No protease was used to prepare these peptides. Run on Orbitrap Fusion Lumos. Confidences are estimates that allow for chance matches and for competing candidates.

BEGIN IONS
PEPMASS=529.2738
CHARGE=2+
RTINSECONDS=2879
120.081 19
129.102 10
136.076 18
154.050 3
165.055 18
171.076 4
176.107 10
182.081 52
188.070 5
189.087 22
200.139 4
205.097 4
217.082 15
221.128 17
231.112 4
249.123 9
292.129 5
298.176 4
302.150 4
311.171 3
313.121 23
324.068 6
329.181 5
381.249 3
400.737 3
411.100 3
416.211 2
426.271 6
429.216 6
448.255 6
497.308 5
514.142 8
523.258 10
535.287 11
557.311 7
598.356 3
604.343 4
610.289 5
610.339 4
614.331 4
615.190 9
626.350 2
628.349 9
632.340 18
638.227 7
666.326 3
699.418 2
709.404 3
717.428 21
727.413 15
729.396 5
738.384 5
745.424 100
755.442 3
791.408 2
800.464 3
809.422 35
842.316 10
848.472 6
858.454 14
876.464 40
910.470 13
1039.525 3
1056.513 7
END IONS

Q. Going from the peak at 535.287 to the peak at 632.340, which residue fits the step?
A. The difference is 97.053, which corresponds to proline (P), residue mass 97.053.

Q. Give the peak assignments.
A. [(182.081, "y1"), (313.121, "y2"), (523.258, "y4"), (610.289, "y5"), (738.384, "y6"), (809.422, "y7"), (910.470, "y8"), (249.123, "b2"), (448.255, "b4"), (535.287, "b5"), (632.340, "b6"), (745.424, "b7"), (876.464, "b8"), (791.408, "y7-H2O"), (231.112, "b2-H2O"), (302.150, "b3-H2O"), (614.331, "b6-H2O"), (727.413, "b7-H2O"), (858.454, "b8-H2O"), (221.128, "a2"), (604.343, "a6"), (717.428, "a7"), (848.472, "a8"), (200.139, "internal AK"), (298.176, "internal SPL"), (426.271, "internal KSPL"), (429.216, "internal SPLM"), (120.081, "imm. F"), (136.076, "imm. Y")]

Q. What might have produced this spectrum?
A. FTAKSPLMY
How sure: 99%

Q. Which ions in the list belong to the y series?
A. y1, y2, y4, y5, y6, y7 and y8.